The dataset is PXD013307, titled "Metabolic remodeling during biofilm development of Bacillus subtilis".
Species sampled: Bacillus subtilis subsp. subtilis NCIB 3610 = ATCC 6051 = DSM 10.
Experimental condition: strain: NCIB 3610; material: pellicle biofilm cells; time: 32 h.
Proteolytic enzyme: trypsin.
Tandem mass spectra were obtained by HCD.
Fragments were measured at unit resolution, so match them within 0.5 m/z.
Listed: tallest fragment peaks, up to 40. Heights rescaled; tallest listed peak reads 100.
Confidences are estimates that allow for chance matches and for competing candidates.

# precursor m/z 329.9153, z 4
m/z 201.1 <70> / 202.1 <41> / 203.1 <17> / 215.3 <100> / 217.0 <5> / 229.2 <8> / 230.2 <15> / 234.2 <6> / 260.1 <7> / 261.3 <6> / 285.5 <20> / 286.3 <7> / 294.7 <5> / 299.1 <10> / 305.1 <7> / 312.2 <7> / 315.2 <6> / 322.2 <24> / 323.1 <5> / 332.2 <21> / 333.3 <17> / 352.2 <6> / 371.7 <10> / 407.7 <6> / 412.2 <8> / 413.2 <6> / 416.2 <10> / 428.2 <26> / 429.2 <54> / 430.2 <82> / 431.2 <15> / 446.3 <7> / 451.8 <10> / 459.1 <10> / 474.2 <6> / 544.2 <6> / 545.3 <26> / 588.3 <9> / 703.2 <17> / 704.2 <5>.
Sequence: WEVAKDEHFR
ID confidence: very strong, 99%
Calculated monoisotopic mass: 1315.6309 Da
Cleavages seen: 6 of 9
From protein: Alkaline phosphatase D (phoD, P42251)
Residues: 104-113
Species: Bacillus subtilis
Ion assignments: {"y2": 322.2, "y3": 459.1, "y3++": 230.2, "y4": 588.3, "y4++": 294.7, "y5": 703.2, "y5++": 352.2, "y6++": 416.2, "y7++": 451.8, "b7++": 430.2, "y2-NH3": 305.1, "y5 iso1": 704.2}